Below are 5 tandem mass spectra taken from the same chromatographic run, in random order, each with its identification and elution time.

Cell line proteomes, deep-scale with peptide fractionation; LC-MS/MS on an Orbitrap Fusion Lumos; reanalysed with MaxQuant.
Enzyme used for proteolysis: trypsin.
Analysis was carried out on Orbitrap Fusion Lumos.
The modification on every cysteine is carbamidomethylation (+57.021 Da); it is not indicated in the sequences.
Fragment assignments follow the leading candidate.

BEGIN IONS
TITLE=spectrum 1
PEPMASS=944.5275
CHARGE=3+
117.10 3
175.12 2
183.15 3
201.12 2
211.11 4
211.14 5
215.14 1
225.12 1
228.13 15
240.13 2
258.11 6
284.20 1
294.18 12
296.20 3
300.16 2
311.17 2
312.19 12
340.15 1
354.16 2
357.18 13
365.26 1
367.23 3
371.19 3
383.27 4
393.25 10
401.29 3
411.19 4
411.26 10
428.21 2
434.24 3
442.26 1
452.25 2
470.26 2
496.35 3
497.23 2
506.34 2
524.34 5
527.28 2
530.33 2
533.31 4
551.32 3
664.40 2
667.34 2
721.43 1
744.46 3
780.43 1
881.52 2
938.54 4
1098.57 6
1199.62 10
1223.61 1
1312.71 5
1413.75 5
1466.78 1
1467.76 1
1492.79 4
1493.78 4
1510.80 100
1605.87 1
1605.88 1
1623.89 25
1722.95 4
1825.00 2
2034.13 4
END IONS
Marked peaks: 175.12: y1, 183.15: int. PL-CO, 201.12: int. LS, 211.11: b2-NH3, 211.14: int. PL, 215.14: int. LT, 228.13: b2, 258.11: int. QE, 284.20: int. LGL, 294.18: int. PLT-H2O, 300.16: int. ELG, 312.19: int. PLT, 340.15: b3-NH3, 357.18: b3, 371.19: int. QEL, 401.29: y3, 411.26: int. PLTV, 442.26: a4, 452.25: b4-H2O, 470.26: b4, 524.34: int. PLTVL, 527.28: b5, 530.33: y4, 744.46: y6, 780.43: b8-H2O, 881.52: y7, 938.54: y8, 1098.57: y9, 1199.62: y10, 1312.71: y11, 1413.75: y12, 1492.79: y13-H2O, 1493.78: y13-NH3, 1510.80: y13, 1605.88: y14-H2O, 1623.89: y14, 1722.95: y15, 2034.13: y18
Top candidate: VQELGLSAPLTVLPTITCGHTIEILR
Reliability: 0.99
RT: 16.3 min

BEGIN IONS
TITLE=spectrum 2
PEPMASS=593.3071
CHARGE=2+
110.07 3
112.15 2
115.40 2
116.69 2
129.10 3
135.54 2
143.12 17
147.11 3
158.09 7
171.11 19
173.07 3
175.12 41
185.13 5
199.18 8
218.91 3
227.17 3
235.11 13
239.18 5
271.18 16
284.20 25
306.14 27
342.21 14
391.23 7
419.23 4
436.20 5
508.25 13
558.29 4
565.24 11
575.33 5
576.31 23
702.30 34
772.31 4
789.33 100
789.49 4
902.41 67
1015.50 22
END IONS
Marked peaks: 110.07: imm(H), 143.12: a2, 158.09: y1-NH3, 171.11: b2, 175.12: y1, 199.18: int. II-CO, 227.17: int. II, 284.20: b3, 436.20: y3, 508.25: y8^2, 565.24: y4, 702.30: y5, 772.31: y6-NH3, 789.33: y6, 902.41: y7, 1015.50: y8
Top candidate: AVIISHECTR
Reliability: 0.99
RT: 4.1 min

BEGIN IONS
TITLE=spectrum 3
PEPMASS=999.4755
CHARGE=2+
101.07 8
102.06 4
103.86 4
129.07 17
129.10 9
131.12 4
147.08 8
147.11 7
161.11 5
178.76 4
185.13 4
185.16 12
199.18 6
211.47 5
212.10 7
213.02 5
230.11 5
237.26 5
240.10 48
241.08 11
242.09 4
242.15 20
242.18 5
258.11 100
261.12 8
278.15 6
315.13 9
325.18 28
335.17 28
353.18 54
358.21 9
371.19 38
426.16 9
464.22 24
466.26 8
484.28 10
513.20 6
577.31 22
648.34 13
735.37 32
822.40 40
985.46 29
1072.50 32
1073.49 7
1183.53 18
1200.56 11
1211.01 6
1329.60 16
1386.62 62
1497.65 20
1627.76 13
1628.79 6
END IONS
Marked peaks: 101.07: imm(Q), 102.06: a1, 129.10: y1-H2O, 147.11: y1, 185.13: int. AL, 230.11: a2, 240.10: b2-H2O, 241.08: b2-NH3, 242.15: int. QI, 258.11: b2, 261.12: y2-NH3, 278.15: y2, 315.13: int. QGE, 335.17: y3, 353.18: b3-H2O, 371.19: b3, 464.22: y4, 466.26: b4-H2O, 484.28: b4, 577.31: y5, 648.34: y6, 735.37: y7, 822.40: y8, 985.46: y9, 1072.50: y10, 1183.53: y11-NH3, 1200.56: y11, 1329.60: y12, 1386.62: y13, 1497.65: y14-NH3, 1627.76: y15
Top candidate: EQILQGEQSYSSALEGMK
Reliability: 0.99
RT: 11.5 min

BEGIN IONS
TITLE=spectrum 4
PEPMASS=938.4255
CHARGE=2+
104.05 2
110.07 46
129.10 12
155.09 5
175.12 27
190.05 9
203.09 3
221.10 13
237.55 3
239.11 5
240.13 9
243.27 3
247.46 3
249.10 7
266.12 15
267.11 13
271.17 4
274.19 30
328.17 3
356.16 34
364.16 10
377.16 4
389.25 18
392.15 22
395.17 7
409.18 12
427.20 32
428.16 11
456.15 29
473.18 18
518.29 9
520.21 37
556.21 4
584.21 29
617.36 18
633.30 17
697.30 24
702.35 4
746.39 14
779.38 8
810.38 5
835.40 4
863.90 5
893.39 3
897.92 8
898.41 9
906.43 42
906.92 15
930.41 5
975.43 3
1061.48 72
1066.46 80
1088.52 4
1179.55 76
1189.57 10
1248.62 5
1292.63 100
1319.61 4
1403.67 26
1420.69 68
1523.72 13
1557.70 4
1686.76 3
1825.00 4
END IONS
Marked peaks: 104.05: imm(M), 110.07: imm(H), 175.12: y1, 190.05: b1, 239.11: int. EH-CO, 249.10: int. EH-H2O, 266.12: int. HQ, 267.11: int. EH, 271.17: y2-NH3, 389.25: y3, 392.15: b3-CH4SO, 395.17: int. EHQ, 428.16: a3, 456.15: b3, 518.29: y4, 520.21: b4-CH4SO, 556.21: a4, 584.21: b4, 617.36: y5, 633.30: b5-CH4SO, 697.30: b5, 746.39: y6, 779.38: y12^2, 810.38: b6, 906.43: y7, 1066.46: y8, 1179.55: y9, 1292.63: y10, 1403.67: y11-NH3, 1420.69: y11
Top candidate: [Acetyl]-M[Oxidation]EHQLLCCEVETIR
Reliability: 0.99
RT: 11.0 min

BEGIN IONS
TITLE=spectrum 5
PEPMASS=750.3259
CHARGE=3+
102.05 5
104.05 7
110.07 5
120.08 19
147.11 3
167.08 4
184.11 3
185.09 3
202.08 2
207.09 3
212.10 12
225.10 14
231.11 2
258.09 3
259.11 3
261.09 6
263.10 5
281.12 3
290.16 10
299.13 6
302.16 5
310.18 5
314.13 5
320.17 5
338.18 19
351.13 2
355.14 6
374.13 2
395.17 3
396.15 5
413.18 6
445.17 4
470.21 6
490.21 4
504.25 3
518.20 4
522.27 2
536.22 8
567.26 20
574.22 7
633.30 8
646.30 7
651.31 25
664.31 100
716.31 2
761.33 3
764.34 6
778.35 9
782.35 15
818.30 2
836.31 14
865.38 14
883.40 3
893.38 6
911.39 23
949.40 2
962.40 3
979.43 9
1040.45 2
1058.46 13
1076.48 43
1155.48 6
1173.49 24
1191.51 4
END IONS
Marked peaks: 102.05: imm(E), 104.05: imm(M), 110.07: imm(H), 120.08: imm(F), 147.11: y1, 167.08: int. PS-H2O, 184.11: int. PN-CO, 185.09: int. PS, 202.08: int. NS, 207.09: b2-H2O, 212.10: int. PN, 225.10: b2, 258.09: int. PC, 261.09: int. EM, 263.10: int. FD, 281.12: int. PNS-H2O, 299.13: int. PNS, 310.18: y2, 314.13: int. PSE, 320.17: b3-H2O, 338.18: b3, 355.14: int. PPC, 413.18: int. PNSN, 445.17: int. PSEM, 470.21: y3, 504.25: b5-H2O, 518.20: int. PPCY, 522.27: b5, 567.26: y4, 574.22: int. PSEME, 633.30: b6-H2O, 651.31: b6, 664.31: y5, 761.33: y6-NH3, 764.34: b7-H2O, 778.35: y6, 782.35: b7, 865.38: y7, 883.40: a8, 893.38: b8-H2O, 911.39: b8, 962.40: y8-NH3, 979.43: y8, 1040.45: b9-H2O, 1058.46: b9, 1076.48: y9, 1155.48: b10-H2O, 1173.49: b10, 1191.51: y10
Top candidate: HSIPSEMEFDPNSNPPCYK
Reliability: 0.99
RT: 9.4 min